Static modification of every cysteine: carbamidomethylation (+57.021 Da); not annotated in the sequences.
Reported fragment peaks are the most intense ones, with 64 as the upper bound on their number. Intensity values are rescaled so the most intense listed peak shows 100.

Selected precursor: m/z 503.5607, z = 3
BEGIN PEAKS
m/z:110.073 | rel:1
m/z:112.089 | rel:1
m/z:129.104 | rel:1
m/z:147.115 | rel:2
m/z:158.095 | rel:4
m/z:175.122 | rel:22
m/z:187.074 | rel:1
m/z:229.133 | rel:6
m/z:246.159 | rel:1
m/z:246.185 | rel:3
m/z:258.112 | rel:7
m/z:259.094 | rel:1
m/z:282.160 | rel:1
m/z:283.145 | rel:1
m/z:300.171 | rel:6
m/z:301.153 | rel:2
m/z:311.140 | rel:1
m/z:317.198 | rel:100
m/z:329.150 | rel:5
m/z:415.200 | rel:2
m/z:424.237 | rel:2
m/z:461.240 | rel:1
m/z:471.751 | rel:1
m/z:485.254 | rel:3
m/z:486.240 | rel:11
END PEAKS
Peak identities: y_1+ 175.122 | y_1-NH3+ 158.095 | y_5-NH3++ 301.153
Matches:
- NMMNEDVGDEAKR, 60%

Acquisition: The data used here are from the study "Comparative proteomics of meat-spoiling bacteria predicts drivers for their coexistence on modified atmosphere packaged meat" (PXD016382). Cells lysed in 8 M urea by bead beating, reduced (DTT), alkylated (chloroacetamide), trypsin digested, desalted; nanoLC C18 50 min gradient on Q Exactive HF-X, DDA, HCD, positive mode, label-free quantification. Conditions of this sample: material: bacterial cells; medium: meat simulation medium; time: exponential growth phase. Proteins were subjected to digestion with trypsin. Fragmentation: HCD; instrument: Q Exactive HF-X.